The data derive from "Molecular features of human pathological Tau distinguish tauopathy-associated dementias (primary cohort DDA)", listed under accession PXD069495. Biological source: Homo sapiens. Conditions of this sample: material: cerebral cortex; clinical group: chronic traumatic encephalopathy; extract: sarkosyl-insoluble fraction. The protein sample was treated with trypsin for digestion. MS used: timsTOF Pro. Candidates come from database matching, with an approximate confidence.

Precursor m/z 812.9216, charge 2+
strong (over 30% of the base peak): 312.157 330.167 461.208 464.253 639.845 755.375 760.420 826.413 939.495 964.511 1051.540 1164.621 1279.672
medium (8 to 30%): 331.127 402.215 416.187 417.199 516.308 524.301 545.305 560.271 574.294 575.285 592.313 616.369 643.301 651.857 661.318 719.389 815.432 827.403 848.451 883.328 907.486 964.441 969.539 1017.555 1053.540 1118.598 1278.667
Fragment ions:
y5	616.369
y7	760.420
y8	907.486
y9	964.511
y10	1051.540
y11	1164.621
b3	330.167
b4	461.208
b5	574.294
b6	661.318
b3-H2O	312.157
b6-H2O	643.301
internal SNE	331.127
Best candidate: DTLMLSGFGSNEILK
Chance of being right: 0.99
Backbone bonds with an ion: 7 of 14
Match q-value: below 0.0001
Taxon: Homo sapiens
Order taken from the database: D1-L3, G9-S10, N11-K15